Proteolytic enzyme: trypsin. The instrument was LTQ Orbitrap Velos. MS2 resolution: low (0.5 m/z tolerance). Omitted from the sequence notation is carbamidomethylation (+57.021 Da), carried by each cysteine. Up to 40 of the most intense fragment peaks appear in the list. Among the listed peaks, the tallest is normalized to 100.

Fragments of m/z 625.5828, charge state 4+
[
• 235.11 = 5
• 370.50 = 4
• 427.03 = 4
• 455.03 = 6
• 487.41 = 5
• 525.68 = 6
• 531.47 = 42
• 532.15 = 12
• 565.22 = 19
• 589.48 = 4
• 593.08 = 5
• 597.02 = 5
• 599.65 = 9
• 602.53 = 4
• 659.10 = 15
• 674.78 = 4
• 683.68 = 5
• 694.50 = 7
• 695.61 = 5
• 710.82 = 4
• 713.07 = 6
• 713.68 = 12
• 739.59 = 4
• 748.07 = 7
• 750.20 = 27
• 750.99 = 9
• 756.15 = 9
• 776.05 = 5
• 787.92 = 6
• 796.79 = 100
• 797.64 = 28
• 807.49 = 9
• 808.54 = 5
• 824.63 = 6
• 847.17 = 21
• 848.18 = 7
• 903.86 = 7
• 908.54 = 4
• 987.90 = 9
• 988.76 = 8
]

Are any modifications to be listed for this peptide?
No, none.

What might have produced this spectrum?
{"PHQYPALTPEQKQELHDIAKR": "secure"}

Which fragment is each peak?
235.11 -> b_2, 487.41 -> y_4, 531.47 -> y_13^3, 565.22 -> y_14^3, 602.53 -> y_5, 659.10 -> y_17^3, 683.68 -> y_11^2, 694.50 -> b_6, 748.07 -> y_12^2, 756.15 -> y_19^3, 796.79 -> y_13^2, 807.49 -> b_7, 808.54 -> b_7 M+1, 824.63 -> b_14^2, 847.17 -> y_14^2, 908.54 -> b_8, 987.90 -> y_17^2

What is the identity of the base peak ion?
The peak at m/z 796.79 is assigned to y_13^2, which represents the last 13 residues (PEQKQELHDIAKR), charge 2+.

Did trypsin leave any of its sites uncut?
2, after K12 and K20.

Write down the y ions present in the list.
y4, y5, y11, y12, y13, y14, y17 and y19.